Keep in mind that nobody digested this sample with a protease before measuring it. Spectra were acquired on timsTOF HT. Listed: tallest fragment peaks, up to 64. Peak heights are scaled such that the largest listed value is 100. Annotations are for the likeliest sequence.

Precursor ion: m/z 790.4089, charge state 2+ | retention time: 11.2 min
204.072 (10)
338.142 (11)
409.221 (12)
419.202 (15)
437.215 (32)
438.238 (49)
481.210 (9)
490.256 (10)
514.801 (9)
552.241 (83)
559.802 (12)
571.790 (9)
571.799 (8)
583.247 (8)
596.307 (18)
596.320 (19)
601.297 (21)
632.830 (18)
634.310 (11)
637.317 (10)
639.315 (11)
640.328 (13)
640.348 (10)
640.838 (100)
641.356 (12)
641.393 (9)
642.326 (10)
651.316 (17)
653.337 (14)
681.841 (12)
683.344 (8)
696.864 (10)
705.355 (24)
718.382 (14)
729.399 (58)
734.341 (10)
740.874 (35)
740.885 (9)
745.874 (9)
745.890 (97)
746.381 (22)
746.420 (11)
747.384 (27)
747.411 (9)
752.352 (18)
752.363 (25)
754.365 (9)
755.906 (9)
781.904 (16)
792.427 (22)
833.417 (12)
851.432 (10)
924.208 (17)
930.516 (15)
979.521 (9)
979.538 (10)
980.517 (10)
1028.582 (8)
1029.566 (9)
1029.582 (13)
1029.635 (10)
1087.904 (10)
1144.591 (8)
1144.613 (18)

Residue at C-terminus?
A, that is, alanine.

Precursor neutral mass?
1578.803 Da, from (m/z − 1.00728) × 2.

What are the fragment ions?
  438.238 y4
  601.297 y5
  729.399 y6
  1028.582 y9
  514.801 y9^2
  640.838 y11^2
  705.355 y12^2
  740.874 y13^2
  437.215 b4
  552.241 b5
  651.316 b6
  752.363 b7
  851.432 b8
  979.521 b9
  490.256 b9^2
  571.799 b10^2
  653.337 b11^2
  681.841 b12^2
  745.890 b13^2
  419.202 b4-H2O
  734.341 b7-H2O
  833.417 b8-H2O
  409.221 a4
  781.904 precursor-NH3^2
  481.210 int(EHDV)
  980.517 b9 M+1

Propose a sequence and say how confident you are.
1. VAEHDVTVKYYGKA (confidence 0.99)